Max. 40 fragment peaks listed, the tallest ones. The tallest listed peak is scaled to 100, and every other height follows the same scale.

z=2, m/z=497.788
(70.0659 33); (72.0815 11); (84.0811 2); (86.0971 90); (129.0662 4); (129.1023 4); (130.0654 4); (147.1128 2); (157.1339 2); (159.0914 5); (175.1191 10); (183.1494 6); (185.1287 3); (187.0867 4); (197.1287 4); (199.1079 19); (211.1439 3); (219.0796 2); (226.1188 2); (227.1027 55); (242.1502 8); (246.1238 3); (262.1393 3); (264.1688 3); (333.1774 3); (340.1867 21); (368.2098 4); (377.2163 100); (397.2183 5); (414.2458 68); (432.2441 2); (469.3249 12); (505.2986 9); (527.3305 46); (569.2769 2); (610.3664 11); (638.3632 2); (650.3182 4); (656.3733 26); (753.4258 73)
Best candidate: AGLPELPAAR, secure
PTMs: none
Chemical formula: C44H75N13O13
Theoretical neutral mass: 993.5607 Da
Bonds covered: 6 of 9
Protein match: Aspartyl/glutamyl-tRNA(Asn/Gln) amidotransferase subunit B (gatB, Q0RDI4)
Residues: 321-330
Measured neutral mass: 993.561 Da
Residues the ladder does not order: A1-G2, P7-A9
Matched peaks: 70.0659 imm P; 86.0971 imm L/I; 129.0662 b2; 175.1191 y1; 183.1494 LP-CO internal; 199.1079 PE-CO internal; 211.1439 LP internal; 227.1027 PE internal; 242.1502 b3; 264.1688 y5++; 340.1867 LPE internal; 368.2098 y7-H2O++; 377.2163 y7++; 397.2183 y4-NH3; 414.2458 y4; 527.3305 y5; 638.3632 y6-H2O; 656.3733 y6; 753.4258 y7

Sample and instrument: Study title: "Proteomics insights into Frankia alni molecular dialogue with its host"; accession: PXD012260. The specimen is from Frankia alni ACN14a. Conditions of this sample: strain: ACN14a. For digestion, trypsin was used. The instrument used was Q Exactive.